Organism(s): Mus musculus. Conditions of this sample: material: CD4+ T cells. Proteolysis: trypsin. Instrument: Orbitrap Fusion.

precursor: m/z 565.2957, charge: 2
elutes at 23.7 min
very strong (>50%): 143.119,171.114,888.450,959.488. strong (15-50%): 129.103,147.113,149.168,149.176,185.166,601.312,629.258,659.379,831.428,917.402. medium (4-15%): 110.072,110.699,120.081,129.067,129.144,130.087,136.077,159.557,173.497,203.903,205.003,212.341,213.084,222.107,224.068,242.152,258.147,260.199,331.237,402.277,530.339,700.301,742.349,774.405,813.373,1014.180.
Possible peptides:
* AVAGGDEQAAIK	0.99
Modifications: none | Elemental formula: C47H80N14O18 | Mass error: -0.6 ppm | Intensity explained: 64% | Bond coverage: 10 of 11 | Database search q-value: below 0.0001 | From protein: RanBP-type and C3HC4-type zinc finger-containing protein 1 (Rbck1, Q9WUB0) | Position in protein: 18-29 | Neutral mass: 1128.577 Da | Stretches of unproven order: A1-V2
Peak identities: internal AG = 129.067; y1-H2O = 129.103; y1-NH3 = 130.087; a2 = 143.119; y1 = 147.113; b2 = 171.114; b3 = 242.152; y2 = 260.199; y3 = 331.237; y4 = 402.277; y5 = 530.339; y6 = 659.379; y7 = 774.405; y8 = 831.428; y9 = 888.450; y10 = 959.488